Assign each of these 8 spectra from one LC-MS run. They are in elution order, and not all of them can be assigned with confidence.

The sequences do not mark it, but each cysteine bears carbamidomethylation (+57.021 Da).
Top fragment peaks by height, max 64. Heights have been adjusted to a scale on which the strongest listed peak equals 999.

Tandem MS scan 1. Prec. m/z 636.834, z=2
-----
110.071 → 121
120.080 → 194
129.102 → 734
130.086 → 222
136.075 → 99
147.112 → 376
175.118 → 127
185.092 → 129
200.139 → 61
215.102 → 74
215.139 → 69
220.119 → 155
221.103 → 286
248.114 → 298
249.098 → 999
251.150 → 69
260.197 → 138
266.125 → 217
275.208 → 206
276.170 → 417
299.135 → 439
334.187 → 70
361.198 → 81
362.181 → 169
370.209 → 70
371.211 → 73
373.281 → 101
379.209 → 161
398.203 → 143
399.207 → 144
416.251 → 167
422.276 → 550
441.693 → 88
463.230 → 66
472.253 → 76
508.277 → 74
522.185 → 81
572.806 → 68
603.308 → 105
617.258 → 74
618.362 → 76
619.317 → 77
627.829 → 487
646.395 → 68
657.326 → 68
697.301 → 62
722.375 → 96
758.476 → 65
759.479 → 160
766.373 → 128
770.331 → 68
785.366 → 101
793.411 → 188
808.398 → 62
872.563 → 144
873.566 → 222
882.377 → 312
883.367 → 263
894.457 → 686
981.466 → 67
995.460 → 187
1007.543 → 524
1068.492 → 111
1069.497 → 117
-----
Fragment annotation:
| m/z | ion |
|---|---|
| 147.112 | y1 |
| 260.197 | y2 |
| 373.281 | y3 |
| 722.375 | y6 |
| 793.411 | y7 |
| 894.457 | y8 |
| 1007.543 | y9 |
| 572.806 | y10^2+ |
| 266.125 | b2 |
| 379.209 | b3 |
| 785.366 | b7 |
| 129.102 | y1-H2O |
| 130.086 | y1-NH3 |
| 248.114 | b2-H2O |
| 249.098 | b2-NH3 |
| 361.198 | b3-H2O |
| 362.181 | b3-NH3 |
| 463.230 | b4-NH3 |
| 697.301 | b6-NH3 |
| 882.377 | b8-H2O |
| 883.367 | b8-NH3 |
| 441.693 | b8-H2O^2+ |
| 995.460 | b9-H2O |
| 627.829 | p-H2O^2+ |
| 215.139 | int. IT |
| 251.150 | int. HI |
| 110.071 | immonium H |
Likeliest peptide: QHITAM(+31.99)ADLIK (confidence 90%)
Modifications: dioxidation on M6
Monoisotopic mass: 1271.6544 Da
Cleavages seen: 9 of 10
Measured neutral mass: 1271.653 Da

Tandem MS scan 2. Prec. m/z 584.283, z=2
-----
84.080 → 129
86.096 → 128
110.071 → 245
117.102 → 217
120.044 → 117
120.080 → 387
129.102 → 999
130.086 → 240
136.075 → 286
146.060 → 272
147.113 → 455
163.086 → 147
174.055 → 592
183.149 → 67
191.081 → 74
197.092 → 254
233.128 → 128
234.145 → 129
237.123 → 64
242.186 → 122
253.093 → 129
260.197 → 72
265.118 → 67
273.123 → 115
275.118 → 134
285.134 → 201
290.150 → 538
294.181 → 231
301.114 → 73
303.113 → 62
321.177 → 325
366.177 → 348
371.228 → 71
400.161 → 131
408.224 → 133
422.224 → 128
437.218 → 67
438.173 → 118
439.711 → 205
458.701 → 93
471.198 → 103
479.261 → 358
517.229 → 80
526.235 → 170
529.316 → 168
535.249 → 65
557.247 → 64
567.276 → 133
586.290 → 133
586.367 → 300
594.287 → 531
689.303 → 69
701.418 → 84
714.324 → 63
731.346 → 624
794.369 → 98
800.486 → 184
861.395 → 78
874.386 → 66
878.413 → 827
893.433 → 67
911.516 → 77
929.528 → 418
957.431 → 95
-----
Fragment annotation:
| m/z | ion |
|---|---|
| 147.113 | y1 |
| 294.181 | y2 |
| 408.224 | y3 |
| 479.261 | y4 |
| 594.287 | y5 |
| 731.346 | y6 |
| 366.177 | y6^2+ |
| 878.413 | y7 |
| 439.711 | y7^2+ |
| 290.150 | b2 |
| 437.218 | b3 |
| 689.303 | b5 |
| 874.386 | b7 |
| 129.102 | y1-H2O |
| 130.086 | y1-NH3 |
| 714.324 | y6-NH3 |
| 861.395 | y7-NH3 |
| 526.235 | y8-NH3^2+ |
| 253.093 | int. HD |
| 285.134 | int. FH |
| 301.114 | int. DAN |
| 400.161 | int. FHD |
| 438.173 | int. HDAN |
| 471.198 | int. FHDA |
| 84.080 | immonium K-NH3 |
| 110.071 | immonium H |
| 120.080 | immonium F |
Likeliest peptide: VW(+3.99)FHDANFK (confidence 85%)
Modifications: oxidation to kynurenine on W2
Monoisotopic mass: 1166.5509 Da
Cleavages seen: 7 of 8
Measured neutral mass: 1166.551 Da

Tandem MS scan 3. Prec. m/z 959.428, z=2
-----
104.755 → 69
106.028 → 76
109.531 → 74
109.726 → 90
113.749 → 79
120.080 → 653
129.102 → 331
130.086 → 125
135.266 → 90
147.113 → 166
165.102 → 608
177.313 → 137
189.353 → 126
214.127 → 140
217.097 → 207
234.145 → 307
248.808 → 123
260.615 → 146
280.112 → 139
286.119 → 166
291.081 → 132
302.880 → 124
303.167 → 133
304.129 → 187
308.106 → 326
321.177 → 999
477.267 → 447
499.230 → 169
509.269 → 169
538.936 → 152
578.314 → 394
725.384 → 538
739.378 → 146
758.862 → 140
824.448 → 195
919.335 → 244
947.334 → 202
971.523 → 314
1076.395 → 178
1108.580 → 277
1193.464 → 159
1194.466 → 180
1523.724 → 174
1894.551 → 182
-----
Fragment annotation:
| m/z | ion |
|---|---|
| 147.113 | y1 |
| 234.145 | y2 |
| 321.177 | y3 |
| 477.267 | y5 |
| 578.314 | y6 |
| 725.384 | y7 |
| 824.448 | y8 |
| 971.523 | y9 |
| 1108.580 | y10 |
| 1523.724 | y14 |
| 308.106 | b2 |
| 947.334 | b8 |
| 1193.464 | b10 |
| 129.102 | y1-H2O |
| 130.086 | y1-NH3 |
| 303.167 | y3-H2O |
| 1076.395 | b9-H2O |
| 280.112 | a2 |
| 919.335 | a8 |
| 120.080 | immonium F |
| 1194.466 | b10 M+1 |
Likeliest peptide: FCSADN(+0.98)NHFVFTGVSSK (confidence 50%) / FCSADNN(+0.98)HFVFTGVSSK (confidence 45%)
Measured neutral mass: 1916.841 Da

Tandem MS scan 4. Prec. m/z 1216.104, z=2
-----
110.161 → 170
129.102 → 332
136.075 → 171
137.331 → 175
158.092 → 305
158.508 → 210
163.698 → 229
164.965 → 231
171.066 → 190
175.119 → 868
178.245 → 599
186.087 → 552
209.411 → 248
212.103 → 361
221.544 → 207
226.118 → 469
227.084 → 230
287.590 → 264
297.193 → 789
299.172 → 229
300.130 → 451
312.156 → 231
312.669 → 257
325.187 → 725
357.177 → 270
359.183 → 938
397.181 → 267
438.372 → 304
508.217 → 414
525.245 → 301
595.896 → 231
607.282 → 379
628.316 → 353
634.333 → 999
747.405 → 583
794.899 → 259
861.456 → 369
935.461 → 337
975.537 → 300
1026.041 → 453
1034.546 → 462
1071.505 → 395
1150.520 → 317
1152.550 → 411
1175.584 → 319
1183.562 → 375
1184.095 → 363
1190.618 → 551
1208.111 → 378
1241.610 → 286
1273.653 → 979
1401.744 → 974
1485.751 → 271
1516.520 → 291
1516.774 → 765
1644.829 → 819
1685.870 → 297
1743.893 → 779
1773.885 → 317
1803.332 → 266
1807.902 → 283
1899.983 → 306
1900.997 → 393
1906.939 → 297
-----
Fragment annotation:
| m/z | ion |
|---|---|
| 175.119 | y1 |
| 634.333 | y5 |
| 747.405 | y6 |
| 861.456 | y7 |
| 1190.618 | y10 |
| 1807.902 | y15 |
| 1906.939 | y16 |
| 186.087 | b2 |
| 300.130 | b3 |
| 397.181 | b4 |
| 525.245 | b6 |
| 1241.610 | b12 |
| 359.183 | y2-H2O |
| 1273.653 | y11-CH4SO |
| 1401.744 | y12-CH4SO |
| 1516.774 | y13-CH4SO |
| 1644.829 | y14-CH4SO |
| 1743.893 | y15-CH4SO |
| 1899.983 | y17-CH4SO |
| 508.217 | b6-NH3 |
| 607.282 | b7-NH3 |
| 158.092 | a2 |
| 226.118 | int. PAG |
| 325.187 | int. PAGV |
| 357.177 | int. ELN |
| 1900.997 | y17-CH4SO M+1 |
Likeliest peptide: NANPAGVVQDKM(+15.99)SELNIGVTW(+15.99)R (confidence 35%)
Measured neutral mass: 2430.193 Da

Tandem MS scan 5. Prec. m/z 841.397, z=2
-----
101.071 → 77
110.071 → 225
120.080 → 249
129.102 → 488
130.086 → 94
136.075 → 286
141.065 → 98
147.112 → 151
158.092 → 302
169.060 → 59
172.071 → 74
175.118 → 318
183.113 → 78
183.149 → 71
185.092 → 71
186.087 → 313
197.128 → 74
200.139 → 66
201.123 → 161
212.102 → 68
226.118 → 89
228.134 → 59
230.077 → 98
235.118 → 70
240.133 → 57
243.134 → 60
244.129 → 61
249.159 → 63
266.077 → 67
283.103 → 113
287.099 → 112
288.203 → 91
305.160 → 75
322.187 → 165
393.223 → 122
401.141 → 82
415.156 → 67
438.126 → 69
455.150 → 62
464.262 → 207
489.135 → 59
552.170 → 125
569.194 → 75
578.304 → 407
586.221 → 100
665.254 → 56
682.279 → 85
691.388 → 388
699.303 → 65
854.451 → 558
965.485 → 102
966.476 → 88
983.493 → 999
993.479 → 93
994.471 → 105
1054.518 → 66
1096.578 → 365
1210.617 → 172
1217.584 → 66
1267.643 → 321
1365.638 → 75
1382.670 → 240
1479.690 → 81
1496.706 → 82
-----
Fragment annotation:
| m/z | ion |
|---|---|
| 175.118 | y1 |
| 322.187 | y2 |
| 393.223 | y3 |
| 464.262 | y4 |
| 578.304 | y5 |
| 691.388 | y6 |
| 854.451 | y7 |
| 983.493 | y8 |
| 1096.578 | y9 |
| 1210.617 | y10 |
| 1267.643 | y11 |
| 1382.670 | y12 |
| 1496.706 | y13 |
| 186.087 | b2 |
| 415.156 | b4 |
| 586.221 | b6 |
| 699.303 | b7 |
| 305.160 | y2-NH3 |
| 965.485 | y8-H2O |
| 966.476 | y8-NH3 |
| 1365.638 | y12-NH3 |
| 1479.690 | y13-NH3 |
| 169.060 | b2-NH3 |
| 283.103 | b3-NH3 |
| 455.150 | b5-NH3 |
| 569.194 | b6-NH3 |
| 682.279 | b7-NH3 |
| 158.092 | a2 |
| 172.071 | int. GN |
| 200.139 | int. NI-CO |
| 228.134 | int. NI |
| 230.077 | int. NN(+0.98) |
| 243.134 | int. IE |
| 287.099 | int. NN(+0.98)G |
| 401.141 | int. NN(+0.98)GN |
| 120.080 | immonium F |
| 136.075 | immonium Y |
Likeliest peptide: NANN(+0.98)GNIEYINAAFR (confidence 99%)
Modifications: deamidation on N4
Monoisotopic mass: 1680.7856 Da
Cleavages seen: 13 of 14
Measured neutral mass: 1680.779 Da

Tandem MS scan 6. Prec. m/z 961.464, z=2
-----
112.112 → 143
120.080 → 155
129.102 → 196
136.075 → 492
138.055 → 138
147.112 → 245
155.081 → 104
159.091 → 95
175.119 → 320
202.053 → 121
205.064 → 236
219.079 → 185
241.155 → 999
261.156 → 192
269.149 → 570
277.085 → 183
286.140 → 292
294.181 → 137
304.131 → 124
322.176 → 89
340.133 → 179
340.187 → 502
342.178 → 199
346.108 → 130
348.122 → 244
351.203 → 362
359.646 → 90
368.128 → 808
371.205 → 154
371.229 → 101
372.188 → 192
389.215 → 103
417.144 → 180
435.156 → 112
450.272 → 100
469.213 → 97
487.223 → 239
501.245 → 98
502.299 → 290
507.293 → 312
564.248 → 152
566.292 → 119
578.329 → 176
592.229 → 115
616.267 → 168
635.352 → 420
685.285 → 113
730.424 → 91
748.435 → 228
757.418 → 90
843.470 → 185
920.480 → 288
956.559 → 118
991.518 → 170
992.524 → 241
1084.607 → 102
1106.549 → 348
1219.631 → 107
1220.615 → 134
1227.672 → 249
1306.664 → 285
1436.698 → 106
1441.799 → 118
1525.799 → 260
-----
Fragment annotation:
| m/z | ion |
|---|---|
| 147.112 | y1 |
| 294.181 | y2 |
| 351.203 | y3 |
| 450.272 | y4 |
| 507.293 | y5 |
| 578.329 | y6 |
| 635.352 | y7 |
| 748.435 | y8 |
| 920.480 | y10 |
| 991.518 | y11 |
| 1106.549 | y12 |
| 1219.631 | y13 |
| 1306.664 | y14 |
| 269.149 | b2 |
| 340.187 | b3 |
| 487.223 | b4 |
| 616.267 | b5 |
| 129.102 | y1-H2O |
| 322.176 | b3-H2O |
| 469.213 | b4-H2O |
| 685.285 | b6-H2O |
| 241.155 | a2 |
| 219.079 | int. AM(+15.99) |
| 277.085 | int. M(+15.99)E |
| 286.140 | int. GDI |
| 348.122 | int. AM(+15.99)E |
| 435.156 | int. AM(+15.99)ES |
| 120.080 | immonium F |
Likeliest peptide: (+26.02)-EIAM(+15.99)ESIDAGDIGAGVGFK (confidence 90%)
Modifications: an acetaldehyde adduct on the N-terminus and oxidation on M4
Monoisotopic mass: 1920.9139 Da
Cleavages seen: 16 of 18
Measured neutral mass: 1920.913 Da

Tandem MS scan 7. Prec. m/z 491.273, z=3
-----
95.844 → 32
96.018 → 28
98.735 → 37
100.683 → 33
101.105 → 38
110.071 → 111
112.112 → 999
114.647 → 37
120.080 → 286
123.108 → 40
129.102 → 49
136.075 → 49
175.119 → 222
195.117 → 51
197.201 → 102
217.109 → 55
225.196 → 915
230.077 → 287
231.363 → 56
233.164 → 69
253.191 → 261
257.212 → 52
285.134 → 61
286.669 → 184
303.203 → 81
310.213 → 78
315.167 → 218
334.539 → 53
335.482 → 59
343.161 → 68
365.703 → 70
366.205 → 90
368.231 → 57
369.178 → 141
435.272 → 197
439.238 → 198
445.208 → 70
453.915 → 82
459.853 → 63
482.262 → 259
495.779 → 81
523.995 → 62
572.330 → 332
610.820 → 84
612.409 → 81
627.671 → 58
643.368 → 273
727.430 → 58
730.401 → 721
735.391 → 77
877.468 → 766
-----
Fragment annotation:
| m/z | ion |
|---|---|
| 175.119 | y1 |
| 435.272 | y3 |
| 572.330 | y4 |
| 286.669 | y4^2+ |
| 643.368 | y5 |
| 730.401 | y6 |
| 365.703 | y6^2+ |
| 877.468 | y7 |
| 439.238 | y7^2+ |
| 495.779 | y8^2+ |
| 253.191 | b2 |
| 310.213 | b3 |
| 482.262 | b5 |
| 112.112 | a1 |
| 225.196 | a2 |
| 230.077 | int. GGD |
| 285.134 | int. HF |
| 343.161 | int. LGGD |
| 110.071 | immonium H |
| 120.080 | immonium F |
Likeliest peptide: (+26.02)-ILGGDIFSAHFLR (confidence 90%)
Modifications: an acetaldehyde adduct on the N-terminus
Monoisotopic mass: 1470.7983 Da
Cleavages seen: 9 of 12
Measured neutral mass: 1470.797 Da

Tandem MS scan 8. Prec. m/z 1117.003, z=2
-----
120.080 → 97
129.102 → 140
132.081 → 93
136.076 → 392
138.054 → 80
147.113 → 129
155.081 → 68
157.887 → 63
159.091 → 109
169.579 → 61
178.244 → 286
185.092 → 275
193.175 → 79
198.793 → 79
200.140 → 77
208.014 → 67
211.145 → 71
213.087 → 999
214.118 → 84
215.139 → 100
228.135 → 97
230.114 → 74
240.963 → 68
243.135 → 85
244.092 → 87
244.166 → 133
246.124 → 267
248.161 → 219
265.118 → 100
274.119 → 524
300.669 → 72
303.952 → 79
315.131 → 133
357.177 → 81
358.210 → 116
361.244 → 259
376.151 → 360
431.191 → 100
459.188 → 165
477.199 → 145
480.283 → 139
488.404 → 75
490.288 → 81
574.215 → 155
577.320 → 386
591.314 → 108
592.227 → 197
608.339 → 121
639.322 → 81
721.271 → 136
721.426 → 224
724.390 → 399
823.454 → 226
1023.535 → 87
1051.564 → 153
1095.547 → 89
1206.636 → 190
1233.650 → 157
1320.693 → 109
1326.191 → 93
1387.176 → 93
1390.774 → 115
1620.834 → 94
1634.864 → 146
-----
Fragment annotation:
| m/z | ion |
|---|---|
| 147.113 | y1 |
| 248.161 | y2 |
| 361.244 | y3 |
| 490.288 | y4 |
| 577.320 | y5 |
| 724.390 | y6 |
| 823.454 | y7 |
| 1051.564 | y9 |
| 213.087 | b2 |
| 376.151 | b3 |
| 477.199 | b4 |
| 592.227 | b5 |
| 721.271 | b6 |
| 129.102 | y1-H2O |
| 1320.693 | y11-CH4SO |
| 459.188 | b4-H2O |
| 574.215 | b5-H2O |
| 185.092 | a2 |
| 215.139 | int. LT |
| 243.135 | int. EL |
| 265.118 | int. YT |
| 120.080 | immonium F |
| 136.076 | immonium Y |
| 159.091 | immonium W |
Likeliest peptide: (+26.02)-ADYTDEQWM(+15.99)DIVFSELTK (confidence 75%) / (+26.02)-ADYTDEQW(+15.99)MDIVFSELTK (confidence 10%)
Measured neutral mass: 2231.991 Da

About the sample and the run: The sample was prepared from Prevotella intermedia ATCC 25611 = DSM 20706. Sample conditions: strain: ATCC 25611; medium: brain-heart infusion and tryptic soy broth with hemin, vitamin K and cysteine; time: 24 h growth. The enzyme used for digestion was trypsin. The instrument used was Orbitrap Fusion Lumos.